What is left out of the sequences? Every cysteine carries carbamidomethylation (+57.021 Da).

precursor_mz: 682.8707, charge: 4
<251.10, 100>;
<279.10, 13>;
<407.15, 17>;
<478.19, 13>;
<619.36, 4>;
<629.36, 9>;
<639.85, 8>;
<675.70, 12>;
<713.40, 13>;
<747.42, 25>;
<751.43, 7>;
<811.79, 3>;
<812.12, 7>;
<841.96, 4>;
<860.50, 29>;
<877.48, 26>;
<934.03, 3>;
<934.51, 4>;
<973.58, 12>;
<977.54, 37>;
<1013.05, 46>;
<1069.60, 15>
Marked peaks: 619.36: y5, 747.42: y6 +Q, 860.50: y7 +I, 973.58: y8 +L, 629.36: y10(2+) +FH, 841.96: y14(2+), 877.48: y15(2+) +A, 934.03: y16(2+) +I, 977.54: y17(2+) +S, 1013.05: y18(2+) +A, 675.70: y18(3+), 1069.60: y19(2+) +L, 713.40: y19(3+), 279.10: b2 +DY, 407.15: b3 +Q, 478.19: b4 +A, 251.10: a2
Leading candidate: DYQALLASIAGRPDFHLIQTVMLR
Certainty: 0.99
Lower-ranked matches: nothing close
Modified residues: none | Calculated monoisotopic mass: 2727.4530 Da | Error: +0.2 ppm | Intensity explained: 93% | Source protein: Ribonuclease R (rnr, Q88DE6) | Organism: Pseudomonas putida

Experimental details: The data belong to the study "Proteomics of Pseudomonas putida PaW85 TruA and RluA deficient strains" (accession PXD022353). The sample was sourced from Pseudomonas putida KT2440. The sample: strain: PaW85 (KT2440 isogenic); material: whole cells; genotype: rluA deletion; medium: M9 glucose + casamino acids; time: mid-log phase. The sample was digested using trypsin. Spectrometer: LTQ Orbitrap XL.